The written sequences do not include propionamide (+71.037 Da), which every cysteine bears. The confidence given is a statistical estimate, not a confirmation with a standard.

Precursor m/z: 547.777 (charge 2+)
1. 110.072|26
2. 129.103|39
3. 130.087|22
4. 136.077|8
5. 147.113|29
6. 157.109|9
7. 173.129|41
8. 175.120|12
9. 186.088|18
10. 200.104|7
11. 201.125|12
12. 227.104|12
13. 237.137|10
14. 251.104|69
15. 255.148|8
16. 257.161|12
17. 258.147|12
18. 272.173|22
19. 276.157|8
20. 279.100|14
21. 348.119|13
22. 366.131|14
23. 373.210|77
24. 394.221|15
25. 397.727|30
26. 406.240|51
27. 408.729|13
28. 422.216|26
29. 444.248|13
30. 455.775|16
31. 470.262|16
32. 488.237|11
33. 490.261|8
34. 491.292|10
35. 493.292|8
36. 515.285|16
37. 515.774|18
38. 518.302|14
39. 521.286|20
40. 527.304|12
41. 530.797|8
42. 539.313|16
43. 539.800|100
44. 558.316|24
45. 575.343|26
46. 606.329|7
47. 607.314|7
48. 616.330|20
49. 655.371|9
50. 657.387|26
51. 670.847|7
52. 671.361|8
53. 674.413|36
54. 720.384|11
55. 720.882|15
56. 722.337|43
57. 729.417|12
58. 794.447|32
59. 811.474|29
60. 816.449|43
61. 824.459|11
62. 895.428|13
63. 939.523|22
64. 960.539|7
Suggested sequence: DYSIKDPEK
Confidence: very strong
Mods: none
Bond coverage: 8 of 8
Source protein: Carbon monoxide dehydrogenase (SAMN02745219_00981, A0A1M6DNC7)
Location: 135-143
Observed mass: 1093.539 Da
Ion assignments: y1-H2O at 129.103 | y1-NH3 at 130.087 | immonium Y at 136.077 | y1 at 147.113 | a2 at 251.104 | y2-H2O at 258.147 | y2 at 276.157 | b2 at 279.100 | b3-H2O at 348.119 | b3 at 366.131 | y3 at 373.210 | y7²⁺ at 408.729 | SIKD internal at 444.248 | y4 at 488.237 | y8²⁺ at 490.261 | b5 at 607.314 | y5 at 616.330 | b6 at 722.337 | y6 at 729.417 | y7 at 816.449

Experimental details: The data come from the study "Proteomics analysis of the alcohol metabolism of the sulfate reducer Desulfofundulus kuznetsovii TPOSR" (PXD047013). Sample source (organism): Desulfofundulus sp. TPOSR. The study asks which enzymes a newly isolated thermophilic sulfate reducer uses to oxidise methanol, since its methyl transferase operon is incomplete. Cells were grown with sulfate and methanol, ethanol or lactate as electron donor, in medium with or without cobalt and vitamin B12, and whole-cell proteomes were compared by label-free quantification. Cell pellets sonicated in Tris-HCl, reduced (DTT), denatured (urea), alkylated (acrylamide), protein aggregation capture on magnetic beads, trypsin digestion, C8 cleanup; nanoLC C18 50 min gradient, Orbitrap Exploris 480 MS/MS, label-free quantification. Sample details: strain: TPOSR (DSM 110707); genome: GCF_011393055.1; material: cells; treatment: lactate (20 mM) as electron donor; time: mid-exponential phase. Proteins were digested with trypsin. Spectra were recorded on Orbitrap Exploris 480 using HCD fragmentation.